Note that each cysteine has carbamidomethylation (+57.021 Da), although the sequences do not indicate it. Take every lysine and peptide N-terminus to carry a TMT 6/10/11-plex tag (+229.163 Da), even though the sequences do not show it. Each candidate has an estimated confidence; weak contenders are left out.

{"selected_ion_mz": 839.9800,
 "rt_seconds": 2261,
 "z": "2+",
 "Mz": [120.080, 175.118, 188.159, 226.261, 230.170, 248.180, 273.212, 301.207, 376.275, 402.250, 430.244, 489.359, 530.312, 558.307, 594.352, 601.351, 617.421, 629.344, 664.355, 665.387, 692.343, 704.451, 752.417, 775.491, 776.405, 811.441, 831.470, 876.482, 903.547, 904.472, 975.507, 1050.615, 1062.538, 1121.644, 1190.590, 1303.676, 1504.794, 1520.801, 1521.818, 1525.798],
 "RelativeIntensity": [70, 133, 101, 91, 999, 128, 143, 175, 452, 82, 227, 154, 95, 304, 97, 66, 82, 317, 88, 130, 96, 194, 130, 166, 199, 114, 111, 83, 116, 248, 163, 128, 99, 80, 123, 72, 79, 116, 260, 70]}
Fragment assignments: y1 at 376.275, y2 at 489.359, y3 at 617.421, y4 at 704.451, y5 at 775.491, y6 at 903.547, y7 at 1050.615, y8 at 1121.644, b1 at 301.207, b2 at 430.244, b3 at 558.307, b4 at 629.344, b5 at 776.405, b6 at 904.472, b7 at 975.507, b8 at 1062.538, b9 at 1190.590, b10 at 1303.676, a1 at 273.212, a2 at 402.250, a3 at 530.312, a4 at 601.351, a6 at 876.482, p-17^2+ at 831.470, F immonium at 120.080, cleaved tag at 230.170
Putative IDs: {"AEQAFQASQIK": 0.99}
Mods: only the fixed ones
Molecular formula: C69[13C]8H125N17[15N]2O22
Calculated mass: 1677.9456 Da
Mass error: -0.1 ppm
Bond coverage: 10 of 10
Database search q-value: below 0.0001
Protein match: Centromere protein F (CENPF, P49454)
Observed mass: 1677.945 Da
Order not shown by the fragments: none

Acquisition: The sample derives from Homo sapiens. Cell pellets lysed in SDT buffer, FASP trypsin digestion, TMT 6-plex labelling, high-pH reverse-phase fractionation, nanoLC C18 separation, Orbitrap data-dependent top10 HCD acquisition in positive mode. Proteolytic enzyme: trypsin. MS2 spectra: HCD, acquired on Orbitrap Fusion.